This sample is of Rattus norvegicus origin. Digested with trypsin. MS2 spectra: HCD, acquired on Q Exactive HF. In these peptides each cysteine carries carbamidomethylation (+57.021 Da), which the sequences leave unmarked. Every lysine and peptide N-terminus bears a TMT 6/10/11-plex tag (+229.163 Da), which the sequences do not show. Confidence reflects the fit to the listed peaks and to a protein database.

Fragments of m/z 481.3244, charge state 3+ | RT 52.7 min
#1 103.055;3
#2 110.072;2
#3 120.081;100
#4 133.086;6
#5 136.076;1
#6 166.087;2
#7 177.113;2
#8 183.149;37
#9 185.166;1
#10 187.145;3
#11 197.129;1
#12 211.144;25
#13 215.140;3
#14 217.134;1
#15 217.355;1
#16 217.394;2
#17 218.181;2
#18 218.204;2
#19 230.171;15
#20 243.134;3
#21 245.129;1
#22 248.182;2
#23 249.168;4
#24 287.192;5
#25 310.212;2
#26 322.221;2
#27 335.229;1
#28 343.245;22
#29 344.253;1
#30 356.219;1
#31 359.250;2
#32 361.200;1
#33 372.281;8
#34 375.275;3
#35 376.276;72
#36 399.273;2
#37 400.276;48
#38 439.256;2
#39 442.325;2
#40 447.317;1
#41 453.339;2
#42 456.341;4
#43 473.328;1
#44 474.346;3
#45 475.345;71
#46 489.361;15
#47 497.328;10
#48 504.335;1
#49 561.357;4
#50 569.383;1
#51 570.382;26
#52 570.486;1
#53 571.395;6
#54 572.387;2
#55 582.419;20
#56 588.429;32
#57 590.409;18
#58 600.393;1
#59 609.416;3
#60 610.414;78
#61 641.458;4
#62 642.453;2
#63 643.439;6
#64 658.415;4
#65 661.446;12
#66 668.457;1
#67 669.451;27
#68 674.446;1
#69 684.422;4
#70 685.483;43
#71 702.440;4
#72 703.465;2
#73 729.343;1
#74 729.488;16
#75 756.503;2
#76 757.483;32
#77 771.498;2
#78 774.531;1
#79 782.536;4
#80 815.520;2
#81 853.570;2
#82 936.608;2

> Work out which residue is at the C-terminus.
The residue is lysine (K).

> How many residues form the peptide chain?
Peptide length = 9 residues.

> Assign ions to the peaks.
y1 +K = 376.276, y2 +V = 475.345, y3 +L = 588.429, y4 +P = 685.483, y4++ = 343.245, b1 +G = 287.192, b2 +L = 400.276, b3 +P = 497.328, b4 +L = 610.414, b5 +F = 757.483, y1-NH3 = 359.250, y4-NH3 = 668.457, y5-NH3 = 815.520, a2 = 372.281, a4 = 582.419, a5 = 729.488, int. LP-CO = 183.149, int. LP = 211.144, int. FP-CO = 217.134, int. FP = 245.129, int. PLV = 310.212, imm F = 120.081, intact tag = 230.171

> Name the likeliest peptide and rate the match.
GLPLFPLVK
P(correct): 99%